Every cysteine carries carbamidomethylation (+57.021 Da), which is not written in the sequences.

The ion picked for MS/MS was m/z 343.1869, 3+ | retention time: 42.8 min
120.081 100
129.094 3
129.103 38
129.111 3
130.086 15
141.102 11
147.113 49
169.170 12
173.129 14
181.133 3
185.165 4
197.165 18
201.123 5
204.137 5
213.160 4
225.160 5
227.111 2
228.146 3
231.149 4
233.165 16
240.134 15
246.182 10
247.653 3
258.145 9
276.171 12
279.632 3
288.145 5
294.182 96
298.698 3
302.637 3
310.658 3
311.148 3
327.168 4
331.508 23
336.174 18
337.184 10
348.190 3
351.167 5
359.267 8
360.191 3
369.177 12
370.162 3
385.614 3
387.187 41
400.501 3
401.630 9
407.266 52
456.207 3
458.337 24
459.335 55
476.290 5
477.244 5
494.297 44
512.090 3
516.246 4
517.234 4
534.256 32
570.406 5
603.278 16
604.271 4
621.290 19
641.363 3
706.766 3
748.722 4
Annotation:
- 147.113: y_1 +K
- 294.182: y_2 +F
- 407.266: y_3 +L
- 204.137: y_3++
- 494.297: y_4 +S
- 247.653: y_4++
- 641.363: y_5 +F
- 258.145: b_2 +KE
- 387.187: b_3 +E
- 534.256: b_4 +F
- 621.290: b_5 +S
- 311.148: b_5++
- 129.103: y_1-H2O
- 130.086: y_1-NH3
- 276.171: y_2-H2O
- 476.290: y_4-H2O
- 240.134: b_2-H2O
- 369.177: b_3-H2O
- 370.162: b_3-NH3
- 516.246: b_4-H2O
- 517.234: b_4-NH3
- 603.278: b_5-H2O
- 302.637: b_5-NH3++
- 337.184: precursor-H2O+++
- 173.129: int SL-CO
- 201.123: int SL
- 348.190: int FSL
- 120.081: immonium F
Interpretation: KEEFSLFK
Confidence: high, 99%
Calculated monoisotopic mass: 1026.5386 Da
Matched intensity: 68%
Bonds covered: 6 of 7
Observed mass: 1026.539 Da
Order not shown by the fragments: K1-E2

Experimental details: Taxon: Homo sapiens. Digestion of the proteins employed trypsin. Fragmentation was done with HCD.